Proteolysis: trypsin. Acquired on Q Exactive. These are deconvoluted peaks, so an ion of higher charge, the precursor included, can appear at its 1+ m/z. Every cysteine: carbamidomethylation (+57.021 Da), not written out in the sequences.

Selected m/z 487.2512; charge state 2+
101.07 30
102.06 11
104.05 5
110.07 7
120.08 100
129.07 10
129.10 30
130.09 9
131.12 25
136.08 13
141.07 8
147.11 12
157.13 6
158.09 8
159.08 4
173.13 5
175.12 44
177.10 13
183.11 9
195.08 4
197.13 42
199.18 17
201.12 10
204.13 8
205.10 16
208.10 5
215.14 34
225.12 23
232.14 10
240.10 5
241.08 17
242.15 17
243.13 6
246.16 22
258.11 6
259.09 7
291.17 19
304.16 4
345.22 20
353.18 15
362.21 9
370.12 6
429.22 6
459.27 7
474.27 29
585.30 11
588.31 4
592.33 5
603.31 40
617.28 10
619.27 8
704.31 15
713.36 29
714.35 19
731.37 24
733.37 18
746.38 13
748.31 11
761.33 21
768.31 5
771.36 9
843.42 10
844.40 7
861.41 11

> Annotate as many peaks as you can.
| m/z | ion |
|---|---|
| 175.12 | y1 +R |
| 246.16 | y2 +A |
| 345.22 | y3 +V |
| 474.27 | y4 +E |
| 603.31 | y5 +E |
| 731.37 | y6 +Q |
| 243.13 | b2 +EL |
| 158.09 | y1-NH3 |
| 585.30 | y5-H2O |
| 713.36 | y6-H2O |
| 714.35 | y6-NH3 |
| 225.12 | b2-H2O |
| 353.18 | b3-H2O |
| 102.06 | a1 |
| 215.14 | a2 |
| 101.07 | Imm-Q |

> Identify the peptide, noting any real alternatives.
ELQEEVAR
Conf.: 99%
Runners-up: none close

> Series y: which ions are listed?
y1, y2, y3, y4, y5 and y6.

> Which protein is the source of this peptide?
Ubiquitin carboxyl-terminal hydrolase 54 (USP54, Q70EL1), residues 743 to 750 (not unique: other genes encoding it, 1).

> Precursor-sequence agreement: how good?
Error +0.2 ppm vs. calculated m/z 487.2511.

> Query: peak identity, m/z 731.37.
m/z 731.37 is identified as y6, representing the last 6 residues (QEEVAR), charge 1+.